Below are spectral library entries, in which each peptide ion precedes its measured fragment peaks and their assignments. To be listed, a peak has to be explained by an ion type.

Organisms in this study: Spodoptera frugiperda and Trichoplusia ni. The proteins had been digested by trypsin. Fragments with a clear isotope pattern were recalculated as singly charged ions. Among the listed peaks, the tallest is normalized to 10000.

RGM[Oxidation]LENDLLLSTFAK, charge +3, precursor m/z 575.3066
120.080 348 = imm. F
129.102 548 = y1-H2O
130.086 150 = y1-NH3
147.113 849 = y1
200.140 267 = y2-H2O
201.124 257 = y2-NH3
218.150 682 = y2
230.078 273 = int(ND)
302.149 193 = b5^2
361.162 743 = b3
365.220 692 = y3
466.268 616 = y4
474.253 1482 = b4
553.298 3804 = y5
603.293 1575 = b5
666.384 6167 = y6
717.340 312 = b6
768.363 2150 = b7-CH4SO
779.465 5229 = y7
815.339 254 = b7-NH3
832.358 10000 = b7
881.450 334 = b8-CH4SO
892.562 311 = y8
928.433 182 = b8-NH3
945.442 2839 = b8
1058.535 1357 = b9
Match confidence: firm

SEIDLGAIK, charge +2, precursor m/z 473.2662
129.103 410 = y1-H2O
130.087 268 = y1-NH3
147.113 812 = y1
189.087 7065 = a2
199.072 159 = b2-H2O
201.124 266 = int(ID-CO)
217.082 5283 = b2
229.118 454 = int(ID)
242.151 513 = int(LGA)
242.187 141 = y2-H2O
260.197 1388 = y2
286.140 829 = int(DLG)
312.155 120 = b3-H2O
330.165 152 = b3
331.235 571 = y3
342.203 119 = int(IDL)
355.235 235 = int(LGAI)
357.177 2590 = int(DLGA)
388.256 2150 = y4
399.227 188 = int(IDLG)
445.193 207 = b4
501.340 3953 = y5
598.359 106 = y6-H2O
599.341 127 = y6-NH3
616.367 6772 = y6
711.443 134 = y7-H2O
729.452 10000 = y7
840.484 667 = y8-H2O
858.494 586 = y8
Match confidence: firm

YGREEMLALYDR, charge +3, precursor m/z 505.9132
136.076 2595 = imm. Y
157.134 1014 = int(LA-CO)
175.119 2808 = y1
185.128 519 = int(LA)
273.118 519 = y2-NH3
283.649 437 = y4^2
290.147 1117 = y2
318.143 262 = b5^2
383.668 213 = b6^2
436.185 974 = y3-NH3
453.209 7402 = y3
549.267 236 = y4-NH3
566.293 7573 = y4
607.286 989 = a5
635.279 5186 = b5
637.332 10000 = y5
676.834 630 = y11^2
738.323 3994 = a6
750.416 2627 = y6
766.319 9233 = b6
851.408 4158 = a7
879.402 2939 = b7
950.441 4182 = b8
Match confidence: firm

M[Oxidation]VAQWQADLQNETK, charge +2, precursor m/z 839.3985
129.102 2676 = y1-H2O
147.114 834 = y1
183.114 490 = b2-CH4SO
200.103 865 = int(AQ)
219.116 10000 = a2
247.111 6245 = b2
248.161 1166 = y2
254.149 966 = b3-CH4SO
315.144 516 = int(QW)
318.148 7988 = b3
446.208 2585 = b4
491.249 2023 = y4
602.288 683 = y5-NH3
619.308 1071 = y5
732.392 4026 = y6
847.419 3269 = y7
918.459 8159 = y8
1028.507 694 = y9-H2O
1029.490 3284 = y9-NH3
1046.513 7202 = y9
1232.589 9111 = y10
1343.621 2490 = y11-NH3
1360.650 2274 = y11
1414.681 681 = y12-NH3
1431.686 6743 = y12
Match confidence: firm

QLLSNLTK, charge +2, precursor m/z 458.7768
129.102 1122 = y1-H2O
130.087 953 = y1-NH3
147.113 1832 = y1
173.129 321 = int(LS-CO)
197.129 4026 = int(LT-H2O)
200.139 201 = int(NL-CO)
201.124 289 = int(LS)
202.082 637 = int(SN)
214.155 2642 = a2
215.137 167 = int(LT)
224.139 1509 = b2-H2O
225.122 532 = b2-NH3
228.134 199 = int(NL)
230.150 592 = y2-H2O
242.150 664 = b2
248.161 3030 = y2
297.156 331 = int(LSN-H2O)
315.167 1646 = int(LSN)
337.224 571 = b3-H2O
355.236 222 = b3
361.245 1194 = y3
416.214 549 = int(SNLT)
424.255 245 = b4-H2O
425.244 289 = b4-NH3
428.251 529 = int(LLSN)
475.289 1815 = y4
538.299 3147 = b5-H2O
544.310 475 = y5-H2O
545.295 562 = y5-NH3
562.320 10000 = y5
651.382 2524 = b6-H2O
657.388 897 = y6-H2O
675.404 9897 = y6
752.427 842 = b7-H2O
770.448 197 = b7
788.488 989 = y7
Match confidence: firm